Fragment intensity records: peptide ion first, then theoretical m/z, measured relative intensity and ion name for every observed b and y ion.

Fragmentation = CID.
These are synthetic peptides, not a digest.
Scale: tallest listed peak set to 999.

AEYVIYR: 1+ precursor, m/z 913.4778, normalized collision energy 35
338.182 30 y2
364.150 180 b3
451.266 50 y3
463.219 160 b4
550.335 20 y4
576.303 60 b5
713.398 999 y5
739.366 20 b6

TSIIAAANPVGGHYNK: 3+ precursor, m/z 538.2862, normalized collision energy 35
189.087 40 b2
302.171 100 b3
387.698 40 y7^2+
415.255 110 b4
424.219 10 y3
436.225 30 y8^2+
486.292 60 b5
493.246 50 y9^2+
528.765 120 y10^2+
557.329 20 b6
564.283 230 y11^2+
599.802 999 y12^2+
628.366 10 b7
656.344 929 y13^2+
675.321 30 y6
676.852 10 b14^2+
712.886 519 y14^2+
733.873 20 b15^2+
756.402 50 y15^2+
871.442 20 y8

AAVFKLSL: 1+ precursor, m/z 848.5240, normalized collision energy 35
242.150 10 b3
389.218 130 b4
460.313 80 y4
517.313 150 b5
607.381 150 y5
630.397 999 b6
706.450 40 y6
717.429 509 b7

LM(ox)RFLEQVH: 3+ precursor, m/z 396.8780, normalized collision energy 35
156.077 90 y1
209.118 10 b3^2+
255.145 30 y2
256.627 10 y4^2+
261.127 30 b2
282.652 60 b4^2+
313.169 10 y5^2+
339.194 90 b5^2+
383.204 250 y3
386.703 10 y6^2+
403.715 10 b6^2+
417.228 20 b3
464.754 250 y7^2+
467.744 80 b7^2+
512.246 230 y4
517.279 30 b8^2+
538.271 999 y8^2+
564.296 60 b4
625.330 40 y5
677.380 30 b5
934.482 10 b7